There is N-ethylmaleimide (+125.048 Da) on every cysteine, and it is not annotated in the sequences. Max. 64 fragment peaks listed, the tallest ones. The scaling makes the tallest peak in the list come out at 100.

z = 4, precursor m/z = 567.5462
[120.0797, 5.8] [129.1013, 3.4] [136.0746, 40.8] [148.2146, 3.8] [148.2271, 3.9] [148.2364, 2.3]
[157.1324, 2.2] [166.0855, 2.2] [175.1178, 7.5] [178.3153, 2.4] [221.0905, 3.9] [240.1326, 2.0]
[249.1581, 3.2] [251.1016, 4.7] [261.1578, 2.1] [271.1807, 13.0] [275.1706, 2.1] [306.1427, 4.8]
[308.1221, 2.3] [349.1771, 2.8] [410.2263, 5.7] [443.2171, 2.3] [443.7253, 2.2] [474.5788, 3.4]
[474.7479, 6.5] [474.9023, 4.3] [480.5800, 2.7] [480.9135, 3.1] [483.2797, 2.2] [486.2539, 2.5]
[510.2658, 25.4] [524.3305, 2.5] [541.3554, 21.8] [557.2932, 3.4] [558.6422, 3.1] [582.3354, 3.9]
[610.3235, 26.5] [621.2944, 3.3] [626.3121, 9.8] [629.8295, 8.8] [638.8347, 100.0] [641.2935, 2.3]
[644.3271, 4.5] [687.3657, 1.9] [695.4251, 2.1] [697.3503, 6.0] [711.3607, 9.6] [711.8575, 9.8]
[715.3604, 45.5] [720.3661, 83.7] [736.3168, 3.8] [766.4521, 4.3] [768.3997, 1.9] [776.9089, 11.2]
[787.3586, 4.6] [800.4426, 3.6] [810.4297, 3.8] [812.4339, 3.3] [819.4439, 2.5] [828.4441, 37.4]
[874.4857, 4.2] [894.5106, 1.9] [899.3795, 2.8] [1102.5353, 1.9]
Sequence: KVEEASALYGSLAEYDPIRR
Match probability: 99%
Mods: none | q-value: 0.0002 | Protein: Protein farnesyltransferase/geranylgeranyltransferase type-1 subunit alpha (FGENESH: predicted gene_2.132, A0A0K3C8X1) | Protein positions: 319-338 | Taxon: Rhodotorula toruloides
Fragment assignments:
136.0746: imm Y
175.1178: y1
221.0905: int YG
271.1807: y4 2+
308.1221: int YGS
349.1771: b7-H2O 2+
410.2263: y6 2+
474.7479: y7 2+
480.5800: y12 3+
480.9135: y12 3+ isotope
486.2539: b4
510.2658: y8 2+
524.3305: y4-NH3
541.3554: y4
557.2932: b5
610.3235: y10 2+
626.3121: b6-H2O
629.8295: y11-H2O 2+
638.8347: y11 2+
644.3271: b6
687.3657: a7
697.3503: b7-H2O
711.3607: y12-H2O 2+
711.8575: y12-NH3 2+
715.3604: b7
720.3661: y12 2+
768.3997: y13-NH3 2+
776.9089: y13 2+
810.4297: b8-H2O
812.4339: y14 2+
819.4439: y6
828.4441: b8

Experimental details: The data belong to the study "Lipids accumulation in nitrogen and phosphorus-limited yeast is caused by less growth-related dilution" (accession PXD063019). Species in the dataset: Yarrowia lipolytica and Rhodotorula toruloides. Sample details: strain: IFO0880; material: cells; method: label-free data-dependent acquisition, Orbitrap Fusion Lumos. The protease used was trypsin. Fragmentation by HCD.